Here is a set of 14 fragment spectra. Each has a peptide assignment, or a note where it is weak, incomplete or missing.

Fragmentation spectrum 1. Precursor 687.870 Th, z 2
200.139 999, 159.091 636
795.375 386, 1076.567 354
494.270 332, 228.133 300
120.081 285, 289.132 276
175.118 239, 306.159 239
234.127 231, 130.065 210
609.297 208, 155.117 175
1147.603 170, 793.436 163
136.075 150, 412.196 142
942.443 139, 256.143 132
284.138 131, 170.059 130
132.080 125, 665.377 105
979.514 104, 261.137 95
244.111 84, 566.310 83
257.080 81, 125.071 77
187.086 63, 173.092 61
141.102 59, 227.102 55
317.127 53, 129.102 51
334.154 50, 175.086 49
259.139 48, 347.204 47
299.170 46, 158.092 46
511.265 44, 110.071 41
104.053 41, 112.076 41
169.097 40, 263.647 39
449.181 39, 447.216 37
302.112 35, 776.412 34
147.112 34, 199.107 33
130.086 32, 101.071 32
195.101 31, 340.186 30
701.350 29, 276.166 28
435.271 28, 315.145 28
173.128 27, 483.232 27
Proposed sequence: (cam)-GIAPWQVMLFR
Confidence: likely, 65%
Peak identities: {"Q immonium": 101.071, "M immonium": 104.053, "F immonium": 120.081, "internal-AP-CO": 141.102, "y1-NH3+": 158.092, "W immonium": 159.091, "internal-AP": 169.097, "y1+": 175.118, "a2+": 200.139, "b2+": 228.133, "internal-PW-CO": 256.143, "internal-PW": 284.138, "b3+": 299.170, "internal-WQ": 315.145, "internal-PWQ": 412.196, "y3+": 435.271, "internal-APWQ": 483.232, "internal-PWQV": 511.265, "y4+": 566.310, "y5+": 665.377, "y6-NH3+": 776.412, "y6+": 793.436, "y7+": 979.514, "y8+": 1076.567, "y9+": 1147.603}

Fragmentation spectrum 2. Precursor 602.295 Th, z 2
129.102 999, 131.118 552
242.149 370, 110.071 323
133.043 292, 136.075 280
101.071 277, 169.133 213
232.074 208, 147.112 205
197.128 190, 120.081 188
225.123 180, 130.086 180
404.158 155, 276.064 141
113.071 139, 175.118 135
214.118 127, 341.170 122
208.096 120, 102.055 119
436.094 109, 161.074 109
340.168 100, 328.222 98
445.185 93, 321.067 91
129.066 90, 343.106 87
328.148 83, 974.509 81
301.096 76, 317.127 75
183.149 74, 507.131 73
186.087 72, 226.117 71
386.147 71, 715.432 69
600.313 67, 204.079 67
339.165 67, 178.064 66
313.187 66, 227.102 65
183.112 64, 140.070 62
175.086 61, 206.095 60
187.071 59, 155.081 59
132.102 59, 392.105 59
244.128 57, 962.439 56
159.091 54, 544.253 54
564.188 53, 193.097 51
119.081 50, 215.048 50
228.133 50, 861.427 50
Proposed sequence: LQAC(cam)C(cam)DKPVL
Confidence: possible, 45%
Peak identities: {"Q immonium": 101.071, "y1+": 132.102, "C(cam) immonium": 133.043, "b2-NH3+": 225.123, "b2+": 242.149, "b3+": 313.187, "y3+": 328.222, "y8+": 962.439}

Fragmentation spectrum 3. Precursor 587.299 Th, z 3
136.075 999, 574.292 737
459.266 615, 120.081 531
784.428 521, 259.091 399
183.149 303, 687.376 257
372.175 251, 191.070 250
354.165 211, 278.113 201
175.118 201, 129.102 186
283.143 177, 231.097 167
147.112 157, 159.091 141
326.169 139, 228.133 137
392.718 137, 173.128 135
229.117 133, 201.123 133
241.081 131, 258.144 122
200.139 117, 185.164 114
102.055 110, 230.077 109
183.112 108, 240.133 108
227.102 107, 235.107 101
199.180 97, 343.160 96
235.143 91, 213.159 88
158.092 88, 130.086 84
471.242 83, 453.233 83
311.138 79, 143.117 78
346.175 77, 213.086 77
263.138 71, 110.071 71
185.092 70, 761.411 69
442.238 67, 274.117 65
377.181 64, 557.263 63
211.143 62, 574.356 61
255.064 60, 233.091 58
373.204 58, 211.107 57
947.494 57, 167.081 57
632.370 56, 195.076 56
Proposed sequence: EEIVYNLDPLN(deam)NLGR
Confidence: confident, 99%
Mods: deamidation on N11; Cleavages seen: 8 of 14; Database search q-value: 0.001
Peak identities: {"a1+": 102.055, "Y immonium": 136.075, "y1-NH3+": 158.092, "y1+": 175.118, "internal-PL-CO": 183.149, "internal-DP-CO": 185.092, "internal-IV-CO": 185.164, "internal-NL-CO": 200.139, "internal-LD-CO": 201.123, "internal-PL": 211.143, "internal-DP": 213.086, "internal-IV": 213.159, "internal-NL": 228.133, "internal-LD": 229.117, "internal-N(deam)N": 230.077, "a2+": 231.097, "internal-VY-CO": 235.143, "b2-H2O+": 241.081, "b2+": 259.091, "internal-VY": 263.138, "internal-YN": 278.113, "internal-LDP": 326.169, "internal-NLD": 343.160, "b3-H2O+": 354.165, "b3+": 372.175, "internal-VYN": 377.181, "y7++": 392.718, "y4-NH3+": 442.238, "b4-H2O+": 453.233, "y4+": 459.266, "b4+": 471.242, "y5-NH3+": 557.263, "y5+": 574.292, "y6+": 687.376, "y7+": 784.428}

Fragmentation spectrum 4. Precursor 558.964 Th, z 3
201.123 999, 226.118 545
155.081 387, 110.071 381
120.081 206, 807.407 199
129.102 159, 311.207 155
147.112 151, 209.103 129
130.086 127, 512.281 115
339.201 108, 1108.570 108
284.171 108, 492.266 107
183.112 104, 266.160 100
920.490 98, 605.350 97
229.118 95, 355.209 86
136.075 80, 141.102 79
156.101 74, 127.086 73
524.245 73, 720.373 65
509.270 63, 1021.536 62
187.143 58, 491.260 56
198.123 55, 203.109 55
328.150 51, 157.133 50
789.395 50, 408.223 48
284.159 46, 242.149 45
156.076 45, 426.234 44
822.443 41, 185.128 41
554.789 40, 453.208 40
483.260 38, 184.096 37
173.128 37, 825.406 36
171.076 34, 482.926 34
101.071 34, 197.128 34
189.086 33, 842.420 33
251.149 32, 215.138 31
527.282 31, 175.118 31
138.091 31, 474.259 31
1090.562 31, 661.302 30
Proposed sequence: DLPGALSTLSDLHAHK
Confidence: confident, 99%
Mods: none; Cleavages seen: 11 of 15; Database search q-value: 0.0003
Peak identities: {"H immonium": 110.071, "internal-PG-CO": 127.086, "y1-H2O+": 129.102, "y1-NH3+": 130.086, "y1+": 147.112, "internal-PG": 155.081, "internal-AL-CO": 157.133, "internal-ST-H2O": 171.076, "internal-AL": 185.128, "internal-TL-CO": 187.143, "internal-ST": 189.086, "internal-TL-H2O": 197.128, "a2+": 201.123, "internal-HA": 209.103, "internal-TL": 215.138, "internal-PGA": 226.118, "b2+": 229.118, "internal-GAL": 242.149, "internal-LH": 251.149, "y2-H2O+": 266.160, "y2+": 284.171, "internal-LPGA": 339.201, "y3+": 355.209, "internal-PGALS": 426.234, "internal-SDLH": 453.208, "y4-H2O+": 474.259, "y14+++": 482.926, "y14+++ 13C": 483.260, "y4+": 492.266, "internal-PGALST": 527.282, "y10++": 554.789, "y5+": 605.350, "y6+": 720.373, "y7-H2O+": 789.395, "y7+": 807.407, "y8+": 920.490, "y9+": 1021.536, "y10-H2O+": 1090.562, "y10+": 1108.570}

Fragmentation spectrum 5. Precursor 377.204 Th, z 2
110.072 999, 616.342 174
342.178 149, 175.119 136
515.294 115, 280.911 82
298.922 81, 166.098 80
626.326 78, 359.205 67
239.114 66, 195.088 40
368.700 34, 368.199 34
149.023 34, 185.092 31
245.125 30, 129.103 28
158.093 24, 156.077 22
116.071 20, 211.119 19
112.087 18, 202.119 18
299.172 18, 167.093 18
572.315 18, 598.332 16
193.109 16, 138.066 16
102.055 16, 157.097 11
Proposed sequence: HTGVPSR
Confidence: probable, 95%
Mods: none; Cleavages seen: 4 of 6; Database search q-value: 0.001
Peak identities: {"H immonium": 110.072, "R-NH3 immonium": 112.087, "internal-GV-CO": 129.103, "internal-GV": 157.097, "y1-NH3+": 158.093, "y1+": 175.119, "internal-PS": 185.092, "a2+": 211.119, "b2+": 239.114, "y2-NH3+": 245.125, "y3-NH3+": 342.178, "y3+": 359.205, "precursor-H2O++": 368.199, "y5+": 515.294, "y6-H2O+": 598.332, "y6+": 616.342}

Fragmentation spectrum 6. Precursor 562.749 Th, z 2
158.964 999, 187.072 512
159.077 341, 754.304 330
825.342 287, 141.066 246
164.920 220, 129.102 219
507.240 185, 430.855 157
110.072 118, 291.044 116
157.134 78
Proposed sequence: GELASC(cam)GSTDK
Confidence: probable, 90%
Mods: carbamidomethylation on C6; Cleavages seen: 4 of 10; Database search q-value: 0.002
Peak identities: {"y1-H2O+": 129.102, "a2+": 159.077, "b2+": 187.072, "y5+": 507.240, "y7+": 754.304, "y8+": 825.342}

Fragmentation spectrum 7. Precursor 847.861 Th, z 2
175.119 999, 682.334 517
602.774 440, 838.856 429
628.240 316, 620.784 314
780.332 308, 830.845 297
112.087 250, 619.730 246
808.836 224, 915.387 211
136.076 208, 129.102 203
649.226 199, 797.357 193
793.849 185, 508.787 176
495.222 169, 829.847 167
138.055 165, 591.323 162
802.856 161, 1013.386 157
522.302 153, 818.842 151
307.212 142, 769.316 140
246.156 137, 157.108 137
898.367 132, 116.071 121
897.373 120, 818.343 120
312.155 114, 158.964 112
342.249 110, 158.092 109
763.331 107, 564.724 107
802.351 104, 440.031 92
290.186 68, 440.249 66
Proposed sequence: none found

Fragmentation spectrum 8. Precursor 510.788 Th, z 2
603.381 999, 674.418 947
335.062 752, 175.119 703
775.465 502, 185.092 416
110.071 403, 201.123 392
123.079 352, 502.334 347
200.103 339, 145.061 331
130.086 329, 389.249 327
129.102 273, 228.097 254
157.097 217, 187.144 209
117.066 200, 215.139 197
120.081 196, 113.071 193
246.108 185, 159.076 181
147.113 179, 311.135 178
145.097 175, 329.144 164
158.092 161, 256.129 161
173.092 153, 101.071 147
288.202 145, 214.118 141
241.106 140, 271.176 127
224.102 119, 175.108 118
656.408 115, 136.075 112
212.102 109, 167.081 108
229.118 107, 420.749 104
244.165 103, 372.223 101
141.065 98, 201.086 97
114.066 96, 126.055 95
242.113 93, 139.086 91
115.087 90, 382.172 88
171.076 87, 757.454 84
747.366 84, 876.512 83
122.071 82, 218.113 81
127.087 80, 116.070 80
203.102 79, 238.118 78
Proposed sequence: SGTTATLTIR
Confidence: confident, 99%
Mods: none; Cleavages seen: 8 of 9; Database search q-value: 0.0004
Peak identities: {"a2+": 117.066, "internal-GT-H2O": 141.065, "b2+": 145.061, "internal-TA-CO": 145.097, "y1-NH3+": 158.092, "internal-GT": 159.076, "internal-TA": 173.092, "internal-TT-CO": 175.108, "y1+": 175.119, "internal-TT-H2O": 185.092, "internal-TL-CO": 187.144, "internal-TT": 203.102, "internal-TL": 215.139, "a3+": 218.113, "b3-H2O+": 228.097, "b3+": 246.108, "y2-NH3+": 271.176, "y2+": 288.202, "b4-H2O+": 329.144, "y3-NH3+": 372.223, "y3+": 389.249, "y4+": 502.334, "y5+": 603.381, "y6-H2O+": 656.408, "y6+": 674.418, "y7-H2O+": 757.454, "y7+": 775.465, "y8+": 876.512}

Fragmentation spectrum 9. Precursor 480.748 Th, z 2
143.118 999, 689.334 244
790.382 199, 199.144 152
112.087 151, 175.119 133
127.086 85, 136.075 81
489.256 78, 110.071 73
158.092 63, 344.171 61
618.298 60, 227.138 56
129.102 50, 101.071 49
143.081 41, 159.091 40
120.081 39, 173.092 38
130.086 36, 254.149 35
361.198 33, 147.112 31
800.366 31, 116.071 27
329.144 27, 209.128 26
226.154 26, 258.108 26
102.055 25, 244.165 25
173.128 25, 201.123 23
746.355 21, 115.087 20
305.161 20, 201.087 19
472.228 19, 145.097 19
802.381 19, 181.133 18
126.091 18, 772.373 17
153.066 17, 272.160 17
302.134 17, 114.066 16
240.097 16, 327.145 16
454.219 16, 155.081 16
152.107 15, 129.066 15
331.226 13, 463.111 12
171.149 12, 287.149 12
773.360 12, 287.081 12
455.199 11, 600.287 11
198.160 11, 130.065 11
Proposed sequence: (cam)-LTAEQWR
Confidence: probable, 85%
Mods: carbamidomethylation on the N-terminus; Cleavages seen: 6 of 6; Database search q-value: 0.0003
Peak identities: {"Q immonium": 101.071, "E immonium": 102.055, "R-NH3 immonium": 112.087, "a1+": 143.118, "internal-TA-CO": 145.097, "internal-TA-H2O": 155.081, "y1-NH3+": 158.092, "W immonium": 159.091, "internal-TA": 173.092, "y1+": 175.119, "internal-AE": 201.087, "internal-EQ-H2O": 240.097, "a2+": 244.165, "b2-H2O+": 254.149, "internal-EQ": 258.108, "b2+": 272.160, "internal-TAE": 302.134, "internal-AEQ": 329.144, "y2-NH3+": 344.171, "y2+": 361.198, "y3+": 489.256, "y4-H2O+": 600.287, "y4+": 618.298, "y5+": 689.334, "y6-H2O+": 772.373, "y6-NH3+": 773.360, "y6+": 790.382}

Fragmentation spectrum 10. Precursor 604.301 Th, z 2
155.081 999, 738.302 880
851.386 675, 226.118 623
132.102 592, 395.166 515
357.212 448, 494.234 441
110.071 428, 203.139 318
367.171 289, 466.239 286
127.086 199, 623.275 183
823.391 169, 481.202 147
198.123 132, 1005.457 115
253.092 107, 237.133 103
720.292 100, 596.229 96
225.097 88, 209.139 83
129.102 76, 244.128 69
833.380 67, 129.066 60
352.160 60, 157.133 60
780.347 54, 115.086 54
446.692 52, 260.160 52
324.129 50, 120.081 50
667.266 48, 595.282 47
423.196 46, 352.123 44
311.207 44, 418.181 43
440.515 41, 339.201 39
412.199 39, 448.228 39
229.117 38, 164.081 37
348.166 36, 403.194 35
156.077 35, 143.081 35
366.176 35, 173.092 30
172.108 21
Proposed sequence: AADHVEDLPGAL
Confidence: confident, 99%
Mods: none; Cleavages seen: 9 of 11; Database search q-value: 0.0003
Peak identities: {"H immonium": 110.071, "a2+": 115.086, "internal-PG-CO": 127.086, "internal-GA": 129.066, "y1+": 132.102, "b2+": 143.081, "internal-PG": 155.081, "y2+": 203.139, "internal-HV-CO": 209.139, "internal-DH-CO": 225.097, "internal-PGA": 226.118, "internal-VE": 229.117, "internal-HV": 237.133, "internal-DH": 253.092, "y3+": 260.160, "internal-ADH": 324.129, "y4-H2O+": 339.201, "internal-HVE-H2O": 348.166, "internal-DHV": 352.160, "y4+": 357.212, "internal-HVE": 366.176, "a4+": 367.171, "b4+": 395.166, "internal-ADHV": 423.196, "a5+": 466.239, "internal-DHVE": 481.202, "b5+": 494.234, "a6+": 595.282, "b6+": 623.275, "b7-H2O+": 720.292, "b7+": 738.302, "a8+": 823.391, "b8-H2O+": 833.380, "b8+": 851.386, "b10+": 1005.457}

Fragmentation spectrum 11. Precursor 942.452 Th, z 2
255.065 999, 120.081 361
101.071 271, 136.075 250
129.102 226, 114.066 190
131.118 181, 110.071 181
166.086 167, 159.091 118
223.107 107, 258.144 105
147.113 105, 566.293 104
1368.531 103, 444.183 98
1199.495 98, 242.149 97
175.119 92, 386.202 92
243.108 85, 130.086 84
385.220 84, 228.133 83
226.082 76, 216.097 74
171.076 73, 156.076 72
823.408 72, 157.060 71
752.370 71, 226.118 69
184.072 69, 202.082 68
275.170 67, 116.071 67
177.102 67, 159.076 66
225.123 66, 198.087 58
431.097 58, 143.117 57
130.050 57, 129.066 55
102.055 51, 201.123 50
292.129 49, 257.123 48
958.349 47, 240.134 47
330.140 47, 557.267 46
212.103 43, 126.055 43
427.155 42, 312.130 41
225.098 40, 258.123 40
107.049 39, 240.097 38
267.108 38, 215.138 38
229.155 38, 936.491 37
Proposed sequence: (cam)-GSQNINNYLAWYQQK
Confidence: likely, 75%
Peak identities: {"Q immonium": 101.071, "y1-H2O+": 129.102, "y1-NH3+": 130.086, "Y immonium": 136.075, "y1+": 147.113, "W immonium": 159.091, "b2-H2O+": 184.072, "b2+": 202.082, "y2-NH3+": 258.144, "y2+": 275.170, "b3-H2O+": 312.130, "b3+": 330.140, "y3-H2O+": 385.220, "y3-NH3+": 386.202, "b4-NH3+": 427.155, "b4+": 444.183, "b5+": 557.267, "y4+": 566.293, "y5+": 752.370, "y6+": 823.408, "y7+": 936.491}

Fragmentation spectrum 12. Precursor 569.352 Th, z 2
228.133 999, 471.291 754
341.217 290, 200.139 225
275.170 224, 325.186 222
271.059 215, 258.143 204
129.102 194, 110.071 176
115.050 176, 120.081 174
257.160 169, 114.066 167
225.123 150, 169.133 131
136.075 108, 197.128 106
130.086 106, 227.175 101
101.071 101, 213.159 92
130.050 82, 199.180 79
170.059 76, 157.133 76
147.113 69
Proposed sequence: (carb)-ALLNLVPVQK
Confidence: probable, 90%
Mods: carbamylation on the N-terminus; Cleavages seen: 6 of 9; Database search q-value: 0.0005
Peak identities: {"Q immonium": 101.071, "b1+": 115.050, "y1-H2O+": 129.102, "y1-NH3+": 130.086, "y1+": 147.113, "internal-VP-CO": 169.133, "internal-VP": 197.128, "internal-LL-CO": 199.180, "a2+": 200.139, "internal-LV": 213.159, "internal-LL": 227.175, "b2+": 228.133, "y2-H2O+": 257.160, "y2-NH3+": 258.143, "y2+": 275.170, "internal-PVQ": 325.186, "b3+": 341.217, "y4+": 471.291}

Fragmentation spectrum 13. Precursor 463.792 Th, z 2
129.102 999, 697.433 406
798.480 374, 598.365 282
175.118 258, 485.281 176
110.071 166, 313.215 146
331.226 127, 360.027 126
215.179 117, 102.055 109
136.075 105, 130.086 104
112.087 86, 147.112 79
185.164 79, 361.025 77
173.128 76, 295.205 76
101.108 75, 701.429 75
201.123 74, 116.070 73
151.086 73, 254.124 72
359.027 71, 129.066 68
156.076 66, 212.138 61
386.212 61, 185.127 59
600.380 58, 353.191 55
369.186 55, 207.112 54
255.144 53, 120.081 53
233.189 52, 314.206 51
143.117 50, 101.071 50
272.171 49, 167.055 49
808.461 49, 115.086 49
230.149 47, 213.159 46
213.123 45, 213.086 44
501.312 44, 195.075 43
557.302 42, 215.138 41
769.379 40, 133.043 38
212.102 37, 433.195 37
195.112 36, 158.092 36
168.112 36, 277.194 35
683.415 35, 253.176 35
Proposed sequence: KTAQ(-nh3)VLRK
Confidence: unlikely, 35%
Peak identities: {"a1+": 101.108, "R-NH3 immonium": 112.087, "y1-H2O+": 129.102, "y1-NH3+": 130.086, "y1+": 147.112, "b2-H2O+": 212.138, "b2-NH3+": 213.123, "b2+": 230.149, "y6+": 697.433, "y7+": 798.480}

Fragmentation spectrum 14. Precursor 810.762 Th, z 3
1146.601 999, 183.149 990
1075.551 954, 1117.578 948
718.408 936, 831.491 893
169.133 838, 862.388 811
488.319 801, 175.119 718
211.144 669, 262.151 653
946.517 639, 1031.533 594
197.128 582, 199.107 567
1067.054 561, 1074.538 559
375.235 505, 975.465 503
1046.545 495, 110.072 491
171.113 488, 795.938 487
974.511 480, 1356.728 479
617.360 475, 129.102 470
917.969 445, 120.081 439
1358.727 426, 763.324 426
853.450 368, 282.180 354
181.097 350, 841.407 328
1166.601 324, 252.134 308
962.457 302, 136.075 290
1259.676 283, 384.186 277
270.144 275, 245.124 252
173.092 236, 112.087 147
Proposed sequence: VPTANLEDVLPLAEDLTEILSR with a sodium ion in place of a proton (+21.982 Da); the site is not settled
Confidence: probable, 90%
Protein match: Vitamin D-binding protein (Gc, P04276); Protein's organism: Rattus norvegicus
Peak identities: {"R-NH3 immonium": 112.087, "a2+": 169.133, "internal-PT-CO": 171.113, "internal-TA": 173.092, "y1+": 175.119, "internal-PT-H2O": 181.097, "internal-LP-CO": 183.149, "b2+": 197.128, "internal-PT": 199.107, "internal-LP": 211.144, "y2-NH3+": 245.124, "internal-PTA-H2O": 252.134, "y2+": 262.151, "internal-PTA": 270.144, "internal-PLA": 282.180, "y3+": 375.235, "internal-PTAN": 384.186, "y4+": 488.319, "y5+": 617.360, "y6+": 718.408, "y7+": 831.491, "y15++": 853.450, "b8+": 862.388, "y16++": 917.969, "y8+": 946.517, "y17++": 974.511, "y18++": 1031.533, "a10+": 1046.545, "y19++": 1067.054, "b10+": 1074.538, "y9+": 1075.551, "y20++": 1117.578, "y10+": 1146.601, "y11+": 1259.676, "y12+": 1356.728}

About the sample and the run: In terms of species, the sample is from Rattus norvegicus. The digestion used trypsin.